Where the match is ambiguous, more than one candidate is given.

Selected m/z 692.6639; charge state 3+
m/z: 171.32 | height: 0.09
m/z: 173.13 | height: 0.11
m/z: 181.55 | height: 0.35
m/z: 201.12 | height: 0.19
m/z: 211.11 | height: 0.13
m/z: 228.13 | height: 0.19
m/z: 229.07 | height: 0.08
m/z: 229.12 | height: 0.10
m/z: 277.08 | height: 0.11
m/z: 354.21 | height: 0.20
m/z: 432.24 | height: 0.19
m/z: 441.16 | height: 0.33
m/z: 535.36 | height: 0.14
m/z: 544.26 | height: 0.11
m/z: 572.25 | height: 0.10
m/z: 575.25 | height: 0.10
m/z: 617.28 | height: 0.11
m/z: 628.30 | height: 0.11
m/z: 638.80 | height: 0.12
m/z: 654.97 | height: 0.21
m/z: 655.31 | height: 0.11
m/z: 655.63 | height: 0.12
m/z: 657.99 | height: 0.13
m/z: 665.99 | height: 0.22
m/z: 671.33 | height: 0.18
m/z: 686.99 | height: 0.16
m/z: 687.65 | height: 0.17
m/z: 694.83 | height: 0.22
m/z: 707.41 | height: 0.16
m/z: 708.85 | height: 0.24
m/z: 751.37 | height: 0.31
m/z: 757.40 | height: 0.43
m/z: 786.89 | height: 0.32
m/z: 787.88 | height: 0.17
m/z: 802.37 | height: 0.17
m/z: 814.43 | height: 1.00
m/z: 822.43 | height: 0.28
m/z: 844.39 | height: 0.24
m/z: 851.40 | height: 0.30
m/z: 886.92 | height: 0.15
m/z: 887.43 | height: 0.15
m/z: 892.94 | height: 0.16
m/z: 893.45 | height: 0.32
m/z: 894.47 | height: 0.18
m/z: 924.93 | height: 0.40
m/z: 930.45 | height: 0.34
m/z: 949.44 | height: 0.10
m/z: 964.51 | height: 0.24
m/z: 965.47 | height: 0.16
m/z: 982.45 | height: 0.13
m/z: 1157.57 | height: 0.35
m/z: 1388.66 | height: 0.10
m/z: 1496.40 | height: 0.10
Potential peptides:
1. LNM(+15.99)EAINYM(+15.99)AADGDFKIK (0.99)
Modifications: oxidation on M3 and oxidation on M9; Formula: C90H142N22O30S2; Calculated monoisotopic mass: 2074.9704 Da; Mass error: -0.2 ppm; Bond coverage: 11 of 17; Protein match: Galectin-1 (Lgals1, P16045); Residues: 113-130; Observed mass: 2074.970 Da; Order not shown by the fragments: Y8-M9, G13-D14, F15-K18
Fragment ions:
m/z: 171.32 | height: 0.09 | ion: ?
m/z: 173.13 | height: 0.11 | ion: ?
m/z: 181.55 | height: 0.35 | ion: ?
m/z: 201.12 | height: 0.19 | ion: ?
m/z: 211.11 | height: 0.13 | ion: b2-NH3
m/z: 228.13 | height: 0.19 | ion: b2
m/z: 229.07 | height: 0.08 | ion: ?
m/z: 229.12 | height: 0.10 | ion: ?
m/z: 277.08 | height: 0.11 | ion: ?
m/z: 354.21 | height: 0.20 | ion: y6^2
m/z: 432.24 | height: 0.19 | ion: ?
m/z: 441.16 | height: 0.33 | ion: ?
m/z: 535.36 | height: 0.14 | ion: y4
m/z: 544.26 | height: 0.11 | ion: ?
m/z: 572.25 | height: 0.10 | ion: ?
m/z: 575.25 | height: 0.10 | ion: b5
m/z: 617.28 | height: 0.11 | ion: ?
m/z: 628.30 | height: 0.11 | ion: ?
m/z: 638.80 | height: 0.12 | ion: ?
m/z: 654.97 | height: 0.21 | ion: y17^3
m/z: 655.31 | height: 0.11 | ion: ?
m/z: 655.63 | height: 0.12 | ion: ?
m/z: 657.99 | height: 0.13 | ion: ?
m/z: 665.99 | height: 0.22 | ion: ?
m/z: 671.33 | height: 0.18 | ion: precursor-CH4SO^3
m/z: 686.99 | height: 0.16 | ion: precursor-NH3^3
m/z: 687.65 | height: 0.17 | ion: ?
m/z: 694.83 | height: 0.22 | ion: y12^2
m/z: 707.41 | height: 0.16 | ion: y6
m/z: 708.85 | height: 0.24 | ion: ?
m/z: 751.37 | height: 0.31 | ion: y13^2
m/z: 757.40 | height: 0.43 | ion: ?
m/z: 786.89 | height: 0.32 | ion: y14^2
m/z: 787.88 | height: 0.17 | ion: ?
m/z: 802.37 | height: 0.17 | ion: b7
m/z: 814.43 | height: 1.00 | ion: ?
m/z: 822.43 | height: 0.28 | ion: y7
m/z: 844.39 | height: 0.24 | ion: ?
m/z: 851.40 | height: 0.30 | ion: y15^2
m/z: 886.92 | height: 0.15 | ion: ?
m/z: 887.43 | height: 0.15 | ion: ?
m/z: 892.94 | height: 0.16 | ion: ?
m/z: 893.45 | height: 0.32 | ion: ?
m/z: 894.47 | height: 0.18 | ion: ?
m/z: 924.93 | height: 0.40 | ion: y16^2
m/z: 930.45 | height: 0.34 | ion: ?
m/z: 949.44 | height: 0.10 | ion: ?
m/z: 964.51 | height: 0.24 | ion: y9
m/z: 965.47 | height: 0.16 | ion: ?
m/z: 982.45 | height: 0.13 | ion: ?
m/z: 1157.57 | height: 0.35 | ion: ?
m/z: 1388.66 | height: 0.10 | ion: y12
m/z: 1496.40 | height: 0.10 | ion: ?
Looks chimeric with: EVDDLGPEVGDIK [z=2] - b2 229.12; y4 432.24; b5 572.25; y7 757.40; y8 814.43; y11 1157.57

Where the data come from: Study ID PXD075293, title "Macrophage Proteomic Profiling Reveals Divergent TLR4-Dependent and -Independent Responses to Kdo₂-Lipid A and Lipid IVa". In terms of species, the sample is from Mus musculus. Conditions of this sample: strain: immortalized bone-marrow-derived macrophages (iBMDM); material: cells; genotype: AOAH knockout; treatment: Pam3CSK4 priming then transfected Kdo2-lipid A (double stimulation); time: 6 h priming then 24 h transfection. The proteins had been digested by trypsin. These are HCD spectra acquired on LTQ Orbitrap Elite.